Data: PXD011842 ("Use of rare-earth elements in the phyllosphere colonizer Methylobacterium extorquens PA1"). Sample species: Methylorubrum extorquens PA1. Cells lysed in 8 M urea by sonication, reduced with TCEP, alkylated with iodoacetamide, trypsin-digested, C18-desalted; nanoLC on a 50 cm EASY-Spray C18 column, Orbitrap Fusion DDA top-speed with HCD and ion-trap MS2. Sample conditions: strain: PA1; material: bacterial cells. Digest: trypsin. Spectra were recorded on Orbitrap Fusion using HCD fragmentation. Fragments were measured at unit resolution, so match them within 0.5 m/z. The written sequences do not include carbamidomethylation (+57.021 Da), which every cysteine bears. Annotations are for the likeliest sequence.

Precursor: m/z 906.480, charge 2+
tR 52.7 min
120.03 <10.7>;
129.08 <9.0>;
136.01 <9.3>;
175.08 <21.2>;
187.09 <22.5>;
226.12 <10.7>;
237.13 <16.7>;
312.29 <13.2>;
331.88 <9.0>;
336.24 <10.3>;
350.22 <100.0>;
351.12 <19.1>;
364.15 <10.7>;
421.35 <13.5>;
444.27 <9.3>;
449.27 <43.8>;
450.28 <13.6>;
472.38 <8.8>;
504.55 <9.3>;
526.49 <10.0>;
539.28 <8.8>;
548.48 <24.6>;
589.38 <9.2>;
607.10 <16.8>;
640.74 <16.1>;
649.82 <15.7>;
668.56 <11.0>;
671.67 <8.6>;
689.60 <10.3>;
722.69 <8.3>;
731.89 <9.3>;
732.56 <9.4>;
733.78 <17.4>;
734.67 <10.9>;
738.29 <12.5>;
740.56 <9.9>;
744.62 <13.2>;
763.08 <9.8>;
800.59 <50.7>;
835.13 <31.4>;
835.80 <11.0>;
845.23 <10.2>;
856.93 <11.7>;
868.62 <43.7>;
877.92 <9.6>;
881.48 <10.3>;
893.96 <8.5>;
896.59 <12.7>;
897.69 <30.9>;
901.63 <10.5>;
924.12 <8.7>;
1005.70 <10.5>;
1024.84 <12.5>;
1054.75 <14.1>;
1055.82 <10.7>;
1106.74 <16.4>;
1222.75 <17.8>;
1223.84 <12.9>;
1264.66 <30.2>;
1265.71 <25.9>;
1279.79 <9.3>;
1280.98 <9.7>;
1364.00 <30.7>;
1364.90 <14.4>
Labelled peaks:
b3	350.22
y15²⁺	800.59
b4	449.27
y7	835.13
precursor-H2O²⁺	897.69
y13	1364.00
y12	1264.66
y12 iso1	1265.71
b5	548.48
y1	175.08
b3 iso1	351.12
y10	1106.74
y13 iso1	1364.90
b4 iso1	450.28
a4	421.35
y9	1005.70
y14²⁺	731.89
y4	504.55
Proposed peptide: IVHVVGTTGLSEDDLTR
Assignment confidence: 0.99
Chemical formula: C77H130N22O28; Intensity explained: 47%; Bond coverage: 9 of 16; Taxon: Methylorubrum extorquens; Precursor neutral mass: 1810.945 Da; Residues the ladder does not order: I1-V2, G6-T7, G9-L10, S11-D13, D14-T16